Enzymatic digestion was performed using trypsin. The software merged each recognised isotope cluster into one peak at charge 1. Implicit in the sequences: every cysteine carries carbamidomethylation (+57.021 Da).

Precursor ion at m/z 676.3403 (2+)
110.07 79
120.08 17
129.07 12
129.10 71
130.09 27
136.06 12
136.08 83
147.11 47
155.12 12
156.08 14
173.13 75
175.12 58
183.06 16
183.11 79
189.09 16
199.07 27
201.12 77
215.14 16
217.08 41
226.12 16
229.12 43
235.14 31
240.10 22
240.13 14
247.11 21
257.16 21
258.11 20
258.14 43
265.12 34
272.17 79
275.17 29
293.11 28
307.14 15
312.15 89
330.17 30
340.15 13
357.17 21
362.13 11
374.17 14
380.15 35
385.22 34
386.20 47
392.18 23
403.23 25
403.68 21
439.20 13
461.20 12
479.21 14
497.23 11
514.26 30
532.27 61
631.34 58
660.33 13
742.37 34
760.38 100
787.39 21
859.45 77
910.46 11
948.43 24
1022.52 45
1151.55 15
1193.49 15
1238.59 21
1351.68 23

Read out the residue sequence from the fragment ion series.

The precursor at m/z 676.3403, charge 2+, has a neutral mass of 1350.666 Da.

With water plus a proton (19.018) as the starting point, the y ladder from the C-terminus reads:
y1 147.11: +128.09 = K
y2 275.17: +128.06 = Q
y3 403.23: +128.06 = Q
y4 532.27: +129.04 = E
y5 631.34: +99.07 = V
y6 760.38: +129.04 = E
y7 859.45: +99.07 = V
y8 1022.52: +163.07 = Y
y9 1151.55: +129.03 = E
y10 1238.59: +87.04 = S
From the last y ion to the intact peptide (MH+): 113.08 = L/I

b series, reading in from the N-terminus, initial value a proton (1.007):
b2 201.12: +200.11 = maybe L/I + S, or T + V; order not shown
b3 330.17: +129.05 = E

Match = LSEYVEVEQQK, mass (calc.) = 1350.667 Da. The mass differences alone cannot distinguish L from I.

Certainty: almost certain, 99%
Peaks accounted for: 129.10 is y1-H2O+, 130.09 is y1-NH3+, 136.08 is Y immonium, 147.11 is y1+, 173.13 is a2+, 183.11 is b2-H2O+, 189.09 is int SE-CO, 199.07 is int SE-H2O, 201.12 is b2+, 217.08 is int SE, 229.12 is int VE, 240.10 is int EQ-H2O, 257.16 is y2-H2O+, 258.11 is int EQ, 258.14 is y2-NH3+, 265.12 is int EY-CO, 275.17 is y2+, 293.11 is int EY, 312.15 is b3-H2O+, 330.17 is b3+, 362.13 is int SEY-H2O, 374.17 is int EYV-H2O, 380.15 is int SEY, 385.22 is y3-H2O+, 386.20 is y3-NH3+, 392.18 is int EYV, 403.23 is y3+, 479.21 is int SEYV, 514.26 is y4-H2O+, 532.27 is y4+, 631.34 is y5+, 742.37 is y6-H2O+, 760.38 is y6+, 859.45 is y7+, 1022.52 is y8+, 1151.55 is y9+, 1238.59 is y10+, 1351.68 is parent+